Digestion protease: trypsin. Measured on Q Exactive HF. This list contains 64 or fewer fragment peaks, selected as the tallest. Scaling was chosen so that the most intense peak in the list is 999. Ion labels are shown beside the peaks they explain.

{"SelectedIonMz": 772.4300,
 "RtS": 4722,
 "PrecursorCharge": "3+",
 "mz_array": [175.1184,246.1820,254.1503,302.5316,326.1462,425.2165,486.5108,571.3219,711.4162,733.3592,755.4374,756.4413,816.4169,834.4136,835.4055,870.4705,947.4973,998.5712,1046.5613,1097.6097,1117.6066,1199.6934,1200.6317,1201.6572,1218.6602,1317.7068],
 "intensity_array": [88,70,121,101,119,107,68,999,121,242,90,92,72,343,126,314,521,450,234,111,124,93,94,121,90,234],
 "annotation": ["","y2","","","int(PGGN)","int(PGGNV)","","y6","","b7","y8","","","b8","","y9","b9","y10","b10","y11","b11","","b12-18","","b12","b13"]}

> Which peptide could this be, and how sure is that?
  RYAGLGDTIVATVKDAIPGGNVK [0.99]

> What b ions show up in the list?
b7, b8, b9, b10, b11, b12 and b13.

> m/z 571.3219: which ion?
m/z 571.3219 corresponds to y6, i.e. the last 6 residues (PGGNVK), charge 1+.

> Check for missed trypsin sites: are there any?
The count is 2, after R1 and K14.